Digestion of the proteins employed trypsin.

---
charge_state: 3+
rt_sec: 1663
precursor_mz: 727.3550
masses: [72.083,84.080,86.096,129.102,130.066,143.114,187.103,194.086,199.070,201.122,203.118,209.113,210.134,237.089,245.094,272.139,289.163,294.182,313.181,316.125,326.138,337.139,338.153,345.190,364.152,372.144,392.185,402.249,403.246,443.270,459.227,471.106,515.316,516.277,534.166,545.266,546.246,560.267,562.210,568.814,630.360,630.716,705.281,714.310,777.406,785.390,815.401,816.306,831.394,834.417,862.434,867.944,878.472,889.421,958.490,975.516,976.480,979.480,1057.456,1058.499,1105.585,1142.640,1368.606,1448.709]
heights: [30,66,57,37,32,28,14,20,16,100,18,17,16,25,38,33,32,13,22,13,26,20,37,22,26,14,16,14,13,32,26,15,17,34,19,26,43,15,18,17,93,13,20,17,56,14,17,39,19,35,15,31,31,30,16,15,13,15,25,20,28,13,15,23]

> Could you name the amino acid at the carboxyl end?
Arginine (R)

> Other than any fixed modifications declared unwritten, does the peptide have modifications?
No, none to report.

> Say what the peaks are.
y2+ +NR	289.163
y3+ +L	402.249
y4+ +I	515.316
y5+ +D	630.360
y6+ +F	777.406
y7+ +T	878.472
y9+ +LN	1105.585
y12+ +VED	1448.709
b7+	831.394
y2-NH3+	272.139
y8-NH3+	975.516
b6-H2O+	714.310
b9-H2O+	1057.456
a3+	345.190
int TFD	364.152
int PFDV	459.227
imm V	72.083
imm K-NH3	84.080
imm L/I	86.096

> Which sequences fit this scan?
EDKPFDVEDLNTFDILNR
Estimated probability: 99%